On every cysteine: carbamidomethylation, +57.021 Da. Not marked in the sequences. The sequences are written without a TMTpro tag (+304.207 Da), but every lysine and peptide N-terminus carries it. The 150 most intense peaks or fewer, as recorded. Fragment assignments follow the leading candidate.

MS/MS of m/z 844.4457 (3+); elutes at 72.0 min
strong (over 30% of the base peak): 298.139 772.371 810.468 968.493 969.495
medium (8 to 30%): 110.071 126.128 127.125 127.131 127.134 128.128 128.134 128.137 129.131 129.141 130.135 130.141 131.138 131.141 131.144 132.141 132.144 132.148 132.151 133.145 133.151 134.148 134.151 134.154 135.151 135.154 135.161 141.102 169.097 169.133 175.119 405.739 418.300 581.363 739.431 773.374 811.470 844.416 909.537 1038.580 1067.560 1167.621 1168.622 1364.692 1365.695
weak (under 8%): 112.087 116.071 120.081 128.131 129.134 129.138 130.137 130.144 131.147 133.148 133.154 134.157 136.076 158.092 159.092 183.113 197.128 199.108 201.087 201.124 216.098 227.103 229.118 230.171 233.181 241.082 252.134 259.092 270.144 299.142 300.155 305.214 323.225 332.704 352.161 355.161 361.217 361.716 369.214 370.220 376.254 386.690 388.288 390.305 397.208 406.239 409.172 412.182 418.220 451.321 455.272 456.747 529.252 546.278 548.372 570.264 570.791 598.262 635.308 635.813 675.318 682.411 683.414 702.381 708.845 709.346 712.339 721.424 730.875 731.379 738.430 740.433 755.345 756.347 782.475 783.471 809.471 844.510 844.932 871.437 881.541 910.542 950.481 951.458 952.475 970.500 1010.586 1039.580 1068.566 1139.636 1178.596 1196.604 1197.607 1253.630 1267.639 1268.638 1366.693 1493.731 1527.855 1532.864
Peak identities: immonium R-NH3 = 112.087, reporter = 126.128, reporter = 127.125, reporter = 127.131, reporter = 127.134, reporter = 128.128, reporter = 128.131, reporter = 128.134, reporter = 128.137, reporter = 129.131, reporter = 129.134, reporter = 129.138, reporter = 129.141, reporter = 130.135, reporter = 130.137, reporter = 130.141, reporter = 130.144, reporter = 131.138, reporter = 131.141, reporter = 131.144, reporter = 131.147, reporter = 132.141, reporter = 132.144, reporter = 132.148, reporter = 132.151, reporter = 133.145, reporter = 133.148, reporter = 133.151, reporter = 133.154, reporter = 134.148, reporter = 134.151, reporter = 134.154, reporter = 134.157, reporter = 135.151, reporter = 135.154, reporter = 135.161, immonium Y = 136.076, internal PA-CO = 141.102, y1-NH3 = 158.092, immonium W = 159.092, internal PA = 169.097, internal VP-CO = 169.133, y1 = 175.119, internal VP = 197.128, internal EP-CO = 199.108, internal AE = 201.087, internal VE-CO = 201.124, internal EP = 227.103, internal VE = 229.118, internal EE-H2O = 241.082, internal EE = 259.092, internal EPA = 298.139, internal EPA isotope = 299.142, internal AVE = 300.155, intact tag = 305.214, internal PEQ = 355.161, y6 2+ = 386.690, a1 = 390.305, internal PAEV = 397.208, internal PEQG = 412.182, y3 = 418.220, b1 = 418.300, y4-NH3 = 529.252, y4 = 546.278, b2 = 581.363, internal PEQGW = 598.262, y5 = 675.318, b3 = 682.411, b3 isotope = 683.414, b4-H2O = 721.424, b4 = 739.431, b4 isotope = 740.433, y6-NH3 = 755.345, y6-NH3 isotope = 756.347, y6 = 772.371, y6 isotope = 773.374, a5 = 782.475, b5 = 810.468, b5 isotope = 811.470, y7 = 871.437, a6 = 881.541, b6 = 909.537, b6 isotope = 910.542, y8-H2O = 950.481, y8-NH3 = 951.458, y8 = 968.493, y8 isotope = 969.495, y8 2nd isotope = 970.500, a7 = 1010.586, b7 = 1038.580, b7 isotope = 1039.580, y9 = 1067.560, y9 isotope = 1068.566, b8 = 1167.621, b8 isotope = 1168.622, y10-H2O = 1178.596, y10 = 1196.604, y10 isotope = 1197.607, y11 = 1267.639, y11 isotope = 1268.638, y12 = 1364.692, y12 isotope = 1365.695, y12 2nd isotope = 1366.693, y13 = 1493.731
Putative IDs:
#1 IYTGAVEEPAEVPVPEQGWR (prob. 0.99)
Chemical formula: C109[13C]7H176N26[15N]2O35 | Monoisotopic mass: 2530.3028 Da | Cleavages seen: 18 of 19 | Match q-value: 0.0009 | Organism: Homo sapiens | Precursor neutral mass: 2530.315 Da | Termini: one end was not made by the enzyme | Stretches of unproven order: G18-W19

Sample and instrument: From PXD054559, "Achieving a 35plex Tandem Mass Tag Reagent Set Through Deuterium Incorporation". Material from Homo sapiens was analysed. Conditions of this sample: material: cells. Proteolysis: trypsin. Fragmentation mode: HCD.